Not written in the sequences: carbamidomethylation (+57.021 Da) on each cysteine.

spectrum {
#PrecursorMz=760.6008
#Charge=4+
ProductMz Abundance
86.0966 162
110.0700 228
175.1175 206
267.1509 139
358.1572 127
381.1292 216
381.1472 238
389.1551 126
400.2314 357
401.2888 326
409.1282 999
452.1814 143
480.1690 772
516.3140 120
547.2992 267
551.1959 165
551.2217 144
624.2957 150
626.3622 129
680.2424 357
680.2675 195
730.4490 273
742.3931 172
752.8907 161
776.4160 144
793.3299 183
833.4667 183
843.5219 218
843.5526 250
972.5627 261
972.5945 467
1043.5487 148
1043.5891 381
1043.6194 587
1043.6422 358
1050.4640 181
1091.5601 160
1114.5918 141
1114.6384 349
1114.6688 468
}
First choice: ASSDLCDLVSNQSAEGLLEDCDLFGPAR - 60%
Observed mass: 3038.374 Da
Peaks accounted for:
- 86.0966: imm(L/I)
- 175.1175: y1
- 400.2314: y4
- 547.2992: y5
- 1050.4640: y9

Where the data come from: Material from Homo sapiens was analysed. Conditions of this sample: material: induced pluripotent stem cells; strain: 32R1-P32. Digestion enzyme: trypsin. MS used: TripleTOF 5600.